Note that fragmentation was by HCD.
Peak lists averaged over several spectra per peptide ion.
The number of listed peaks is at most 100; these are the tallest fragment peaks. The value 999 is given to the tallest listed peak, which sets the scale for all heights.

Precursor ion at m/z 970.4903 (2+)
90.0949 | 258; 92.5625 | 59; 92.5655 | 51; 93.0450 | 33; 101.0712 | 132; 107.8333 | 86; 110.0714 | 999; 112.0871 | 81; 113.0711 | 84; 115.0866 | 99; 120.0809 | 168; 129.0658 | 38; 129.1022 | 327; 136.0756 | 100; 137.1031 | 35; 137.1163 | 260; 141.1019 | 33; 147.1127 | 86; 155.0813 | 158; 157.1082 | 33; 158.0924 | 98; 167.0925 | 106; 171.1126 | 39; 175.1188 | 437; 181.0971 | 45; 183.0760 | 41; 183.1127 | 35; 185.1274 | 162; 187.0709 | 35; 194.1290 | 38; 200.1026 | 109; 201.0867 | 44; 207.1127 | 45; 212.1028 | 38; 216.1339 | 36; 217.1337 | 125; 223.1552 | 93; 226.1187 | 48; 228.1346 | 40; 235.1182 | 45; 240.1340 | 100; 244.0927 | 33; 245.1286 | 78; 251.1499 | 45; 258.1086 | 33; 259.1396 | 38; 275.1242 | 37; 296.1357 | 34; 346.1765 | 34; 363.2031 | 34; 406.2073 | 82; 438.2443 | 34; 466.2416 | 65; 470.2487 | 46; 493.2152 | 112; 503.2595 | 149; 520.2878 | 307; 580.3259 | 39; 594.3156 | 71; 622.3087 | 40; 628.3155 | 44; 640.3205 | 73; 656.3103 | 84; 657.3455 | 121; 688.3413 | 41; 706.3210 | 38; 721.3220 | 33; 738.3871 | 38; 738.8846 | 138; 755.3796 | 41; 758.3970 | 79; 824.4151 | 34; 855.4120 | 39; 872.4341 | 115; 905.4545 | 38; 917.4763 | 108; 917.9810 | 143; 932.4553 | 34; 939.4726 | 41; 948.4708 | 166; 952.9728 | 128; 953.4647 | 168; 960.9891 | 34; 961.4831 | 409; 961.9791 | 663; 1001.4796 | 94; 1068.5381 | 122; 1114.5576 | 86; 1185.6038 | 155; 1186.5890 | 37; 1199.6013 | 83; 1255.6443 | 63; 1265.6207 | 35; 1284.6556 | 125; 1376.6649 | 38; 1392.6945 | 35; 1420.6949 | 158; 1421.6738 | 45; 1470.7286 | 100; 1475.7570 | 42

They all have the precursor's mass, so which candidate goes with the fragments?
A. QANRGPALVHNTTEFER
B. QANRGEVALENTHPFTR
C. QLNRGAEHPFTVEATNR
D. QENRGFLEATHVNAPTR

B, i.e. QANRGEVALENTHPFTR. Matches among the b and y ions: 4 for A, 16 for B, 1 for C and 3 for D.

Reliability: high
Assignments: y1 at 175.1188 | y4 at 520.2878 | y5 at 657.3455 | y6 at 758.3970 | y7 at 872.4341 | y8 at 1001.4796 | y9 at 1114.5576 | y10 at 1185.6038 | y11 at 1284.6556 | y13 at 1470.7286 | b2 at 200.1026 | b4 at 470.2487 | b6 at 656.3103 | b7 at 755.3796 | b10 at 1068.5381 | b13 at 1420.6949 | y1-18 at 157.1082 | y1-17 at 158.0924 | y2-17 at 259.1396 | y3-17 at 406.2073 | y4-17 at 503.2595 | y5-17 at 640.3205 | y7-17 at 855.4120 | b2-17 at 183.0760 | b3-18 at 296.1357 | b12-18 at 1265.6207 | a1 at 101.0712 | a6 at 628.3155 | a13 at 1392.6945 | precursor-18(2+) at 961.4831 | precursor-17(2+) at 961.9791 | int VA at 171.1126 | int AL at 185.1274 | int GE at 187.0709 | int PF-28 at 217.1337 | int HP at 235.1182 | int EN at 244.0927 | int PF at 245.1286 | int PFT at 346.1765 | imm(H) at 110.0714 | imm(R-17) at 112.0871 | imm(F) at 120.0809 | y10 13C at 1186.5890